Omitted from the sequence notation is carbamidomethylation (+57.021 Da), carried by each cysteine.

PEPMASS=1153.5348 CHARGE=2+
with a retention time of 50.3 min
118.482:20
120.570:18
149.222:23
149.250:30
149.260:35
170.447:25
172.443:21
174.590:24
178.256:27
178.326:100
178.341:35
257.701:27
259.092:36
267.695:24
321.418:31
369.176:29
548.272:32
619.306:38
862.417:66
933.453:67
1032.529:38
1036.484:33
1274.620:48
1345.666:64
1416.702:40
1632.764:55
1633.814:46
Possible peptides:
1) ETSEQVTDAANQVATAAADQSAK | 90%
Modifications: none
Neutral mass: 2305.055 Da
Residues whose order the peaks leave open: E1-V6, T7-D8, N11-Q12, T15-A17, D19-K23
Peak annotations:
m/z 548.272: y5
m/z 619.306: y6
m/z 862.417: y9
m/z 933.453: y10
m/z 1032.529: y11
m/z 1274.620: y13
m/z 1345.666: y14
m/z 1416.702: y15
m/z 1632.764: y17

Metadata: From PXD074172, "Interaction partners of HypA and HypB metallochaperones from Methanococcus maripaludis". Source species: Methanococcus maripaludis. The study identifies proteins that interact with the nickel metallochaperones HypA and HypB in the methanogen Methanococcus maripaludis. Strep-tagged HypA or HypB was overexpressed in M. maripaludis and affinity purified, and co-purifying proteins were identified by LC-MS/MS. Experimental condition: material: Strep-Tactin affinity-purified protein complexes. Enzyme used for proteolysis: trypsin. Instrument = Orbitrap Fusion Lumos.